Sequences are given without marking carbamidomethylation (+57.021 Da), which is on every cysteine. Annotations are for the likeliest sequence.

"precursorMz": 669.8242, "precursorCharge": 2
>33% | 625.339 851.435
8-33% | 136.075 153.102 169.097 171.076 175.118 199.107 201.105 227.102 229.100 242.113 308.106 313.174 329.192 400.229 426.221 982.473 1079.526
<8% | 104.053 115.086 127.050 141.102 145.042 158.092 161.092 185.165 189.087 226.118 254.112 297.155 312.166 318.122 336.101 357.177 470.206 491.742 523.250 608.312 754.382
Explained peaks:
175.12	y1
329.19	y3
400.23	y4
625.34	y6
313.17	y6 2+
754.38	y7
851.44	y8
426.22	y8 2+
982.47	y9
491.74	y9 2+
1079.53	y10
189.09	b2
357.18	b4
158.09	y1-NH3
312.17	y3-NH3
608.31	y6-NH3
171.08	b2-H2O
242.11	b3-H2O
470.21	b5-H2O
161.09	a2
141.10	int AP-CO
169.10	int AP
199.11	int PE-CO
201.11	int PM-CO
226.12	int PQ
227.10	int PE
229.10	int PM
297.16	int PQA
523.25	int PEPQA
104.05	immonium M
Possible peptides:
- TSAPMPEPQAPGR [99%]
Modifications: none | Molecular formula: C56H91N17O19S | Share of listed intensity explained: 85% | Bonds covered: 9 of 12 | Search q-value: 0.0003 | Order taken from the database: T1-S2, P8-Q9, P11-G12

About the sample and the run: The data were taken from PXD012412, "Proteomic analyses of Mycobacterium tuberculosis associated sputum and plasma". Organisms in this study: Mycobacterium tuberculosis and Homo sapiens. Protein digestion was performed with trypsin. Mass spectrometer: Q Exactive. Fragmentation method: HCD.